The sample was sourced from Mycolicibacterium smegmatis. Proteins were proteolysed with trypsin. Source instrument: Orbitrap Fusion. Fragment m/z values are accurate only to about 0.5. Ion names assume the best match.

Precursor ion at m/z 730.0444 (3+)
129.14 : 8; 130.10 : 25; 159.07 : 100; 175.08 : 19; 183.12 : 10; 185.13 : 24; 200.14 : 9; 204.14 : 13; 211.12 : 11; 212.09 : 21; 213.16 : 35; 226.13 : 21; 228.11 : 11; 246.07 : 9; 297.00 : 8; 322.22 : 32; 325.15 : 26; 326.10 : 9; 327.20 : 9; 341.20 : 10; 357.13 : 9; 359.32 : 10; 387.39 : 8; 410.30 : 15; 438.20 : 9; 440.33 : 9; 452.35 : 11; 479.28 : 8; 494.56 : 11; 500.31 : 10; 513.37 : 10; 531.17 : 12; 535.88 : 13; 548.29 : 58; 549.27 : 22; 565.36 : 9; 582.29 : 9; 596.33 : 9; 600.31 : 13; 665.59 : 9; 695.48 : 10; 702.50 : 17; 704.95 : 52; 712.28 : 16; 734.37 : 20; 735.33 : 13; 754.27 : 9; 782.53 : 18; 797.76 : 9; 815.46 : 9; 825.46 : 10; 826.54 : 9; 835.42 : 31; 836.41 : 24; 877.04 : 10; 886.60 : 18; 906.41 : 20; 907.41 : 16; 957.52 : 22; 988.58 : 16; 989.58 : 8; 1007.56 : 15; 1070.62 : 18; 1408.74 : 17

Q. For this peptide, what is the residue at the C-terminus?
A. Arginine, symbol R.

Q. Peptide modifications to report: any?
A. No, nothing to report.

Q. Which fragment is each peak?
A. 175.08 (y1 +R); 322.22 (y2 +F); 226.13 (y3²⁺ +E); 548.29 (y4 +P); 734.37 (y5 +W); 835.42 (y6 +T); 906.41 (y7 +A); 988.58 (y17²⁺); 213.16 (b2 +VL); 712.28 (b7); 825.46 (b8 +L); 1007.56 (b18²⁺); 185.13 (a2); 159.07 (imm. W); 549.27 (y4+i)

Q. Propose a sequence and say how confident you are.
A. VLIANSNLVGDWATWPEFR, 99%

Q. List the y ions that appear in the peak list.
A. y1, y2, y3, y4, y5, y6, y7 and y17.

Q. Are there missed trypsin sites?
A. Zero missed sites.

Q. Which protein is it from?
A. Urocanate hydratase (hutU, A0QRN3), residues 96 to 114.

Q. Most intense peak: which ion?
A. Peak m/z 159.07 -> imm. W: the immonium ion of tryptophan.